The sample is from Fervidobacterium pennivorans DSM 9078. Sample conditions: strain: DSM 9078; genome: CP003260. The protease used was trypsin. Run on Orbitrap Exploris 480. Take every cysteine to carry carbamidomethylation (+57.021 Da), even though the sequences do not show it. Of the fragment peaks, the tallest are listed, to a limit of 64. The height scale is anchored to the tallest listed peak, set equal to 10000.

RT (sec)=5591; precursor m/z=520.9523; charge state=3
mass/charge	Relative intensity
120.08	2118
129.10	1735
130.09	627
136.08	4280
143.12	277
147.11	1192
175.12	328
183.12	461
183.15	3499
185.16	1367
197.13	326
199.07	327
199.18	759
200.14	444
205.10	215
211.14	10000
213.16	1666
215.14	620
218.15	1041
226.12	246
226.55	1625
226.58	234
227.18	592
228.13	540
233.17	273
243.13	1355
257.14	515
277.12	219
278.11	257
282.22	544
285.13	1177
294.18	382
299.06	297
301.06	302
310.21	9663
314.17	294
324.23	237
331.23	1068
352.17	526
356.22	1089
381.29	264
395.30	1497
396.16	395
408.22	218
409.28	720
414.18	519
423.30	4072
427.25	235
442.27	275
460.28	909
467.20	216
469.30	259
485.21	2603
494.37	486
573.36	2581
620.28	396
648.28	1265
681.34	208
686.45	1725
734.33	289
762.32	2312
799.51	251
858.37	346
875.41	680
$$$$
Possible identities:
1. HFEAYNLLLELAK - favoured
2. HFEAYNILLELAK - outside chance
I/L variants: identical fragment masses.
Marked peaks for the first candidate:
| m/z | ion |
|---|---|
| 120.08 | immonium F |
| 129.10 | y1-H2O+ |
| 130.09 | y1-NH3+ |
| 136.08 | immonium Y |
| 147.11 | y1+ |
| 200.14 | y2-H2O+ |
| 218.15 | y2+ |
| 257.14 | a2+ |
| 285.13 | b2+ |
| 314.17 | internal-ELA |
| 331.23 | y3+ |
| 356.22 | internal-LLE |
| 396.16 | b3-H2O+ |
| 414.18 | b3+ |
| 427.25 | internal-LELA |
| 442.27 | y4-H2O+ |
| 460.28 | y4+ |
| 467.20 | b4-H2O+ |
| 469.30 | internal-LLLE |
| 485.21 | b4+ |
| 573.36 | y5+ |
| 620.28 | a5+ |
| 648.28 | b5+ |
| 686.45 | y6+ |
| 734.33 | a6+ |
| 762.32 | b6+ |
| 858.37 | b7-NH3+ |
| 875.41 | b7+ |